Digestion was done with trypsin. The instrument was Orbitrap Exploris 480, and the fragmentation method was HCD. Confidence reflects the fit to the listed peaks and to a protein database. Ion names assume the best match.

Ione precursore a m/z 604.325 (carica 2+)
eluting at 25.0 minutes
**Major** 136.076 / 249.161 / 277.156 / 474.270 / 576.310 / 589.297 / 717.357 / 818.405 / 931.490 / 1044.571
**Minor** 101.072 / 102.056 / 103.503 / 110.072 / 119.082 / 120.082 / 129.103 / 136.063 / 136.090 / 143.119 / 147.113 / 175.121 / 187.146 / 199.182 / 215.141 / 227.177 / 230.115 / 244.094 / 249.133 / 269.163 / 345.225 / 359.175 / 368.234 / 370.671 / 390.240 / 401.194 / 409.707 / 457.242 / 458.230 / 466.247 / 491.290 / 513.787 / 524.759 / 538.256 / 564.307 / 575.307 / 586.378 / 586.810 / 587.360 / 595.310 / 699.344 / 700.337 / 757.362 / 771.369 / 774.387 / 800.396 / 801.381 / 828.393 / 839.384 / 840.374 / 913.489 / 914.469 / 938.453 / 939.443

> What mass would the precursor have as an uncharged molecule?
M = (m/z − 1.00728) × 2 = 1206.635 Da.

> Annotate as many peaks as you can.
{"y1+ +R": 175.12, "y3+ +GL": 345.23, "y4+ +E": 474.27, "y5+ +D": 589.30, "y6+ +Q": 717.36, "y7+ +T": 818.41, "y7++": 409.71, "y8+ +L": 931.49, "y8++": 466.25, "y9+ +L": 1044.57, "b2+ +YL": 277.16, "b3+ +L": 390.24, "b4+ +T": 491.29, "y4-NH3+": 457.24, "y6-H2O+": 699.34, "y6-NH3+": 700.34, "y7-H2O+": 800.40, "y7-NH3+": 801.38, "y7-NH3++": 401.19, "y8-H2O+": 913.49, "y8-NH3+": 914.47, "y9-H2O++": 513.79, "a2+": 249.16, "parent-H2O++": 595.31, "internal LT-CO": 187.15, "internal LL-CO": 199.18, "internal LT": 215.14, "internal LL": 227.18, "internal TQ": 230.12, "internal QD": 244.09, "internal LTQD": 458.23, "imm(Q)": 101.07, "imm(E)": 102.06, "imm(Y)": 136.08}

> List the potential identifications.
YLLTQDEGLR - firm